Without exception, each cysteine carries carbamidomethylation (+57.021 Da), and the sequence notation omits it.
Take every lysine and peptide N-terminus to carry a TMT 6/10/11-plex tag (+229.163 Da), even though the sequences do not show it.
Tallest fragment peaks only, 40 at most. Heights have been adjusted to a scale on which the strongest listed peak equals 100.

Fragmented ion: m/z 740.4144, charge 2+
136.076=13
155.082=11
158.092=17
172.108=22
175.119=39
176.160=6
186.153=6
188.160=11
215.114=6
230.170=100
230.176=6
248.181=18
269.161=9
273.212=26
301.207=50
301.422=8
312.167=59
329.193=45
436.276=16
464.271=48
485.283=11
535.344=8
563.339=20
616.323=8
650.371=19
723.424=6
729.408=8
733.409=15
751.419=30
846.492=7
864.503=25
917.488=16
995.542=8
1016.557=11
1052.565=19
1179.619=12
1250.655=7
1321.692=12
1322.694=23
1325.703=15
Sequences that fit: {"AYVSTLMGVPGR": "99%"}
Modifications: only the fixed ones
Molecular formula: C63[13C]4H111N16[15N]O18S
Calculated mass: 1478.8118 Da
Mass error: +1.6 ppm
Matched intensity: 82%
Cleavages seen: 10 of 11
Protein: Eukaryotic translation initiation factor 3 subunit F (Eif3f, Q9DCH4)
Marked peaks:
m/z 230.170: whole tag
m/z 312.167: y3-NH3
m/z 301.207: b1
m/z 464.271: b2
m/z 329.193: y3
m/z 175.119: y1
m/z 751.419: b5
m/z 273.212: a1
m/z 864.503: b6
m/z 563.339: b3
m/z 650.371: b4
m/z 1052.565: b8
m/z 158.092: y1-NH3
m/z 436.276: a2
m/z 917.488: y9
m/z 733.409: b5-H2O
m/z 136.076: Y immonium
m/z 1179.619: y11
m/z 485.283: y5
m/z 155.082: int PG
m/z 1016.557: y10
m/z 535.344: a3
m/z 616.323: y6
m/z 995.542: b7
m/z 729.408: y7
m/z 846.492: b6-H2O
m/z 215.114: y2-NH3
m/z 723.424: a5

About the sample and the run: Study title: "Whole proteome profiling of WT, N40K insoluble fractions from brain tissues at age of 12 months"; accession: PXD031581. This sample is of Mus musculus origin. Recorded for this sample: run type: fraction series; material: hippocampus; time: 12 months of age; extract: RIPA-insoluble fraction (8 M urea, 2% SDS); tmt mix: wild type and N40K transgenic; fraction: 36. Protease for the digest: trypsin. The spectra come from Q Exactive HF, and fragmentation was by HCD.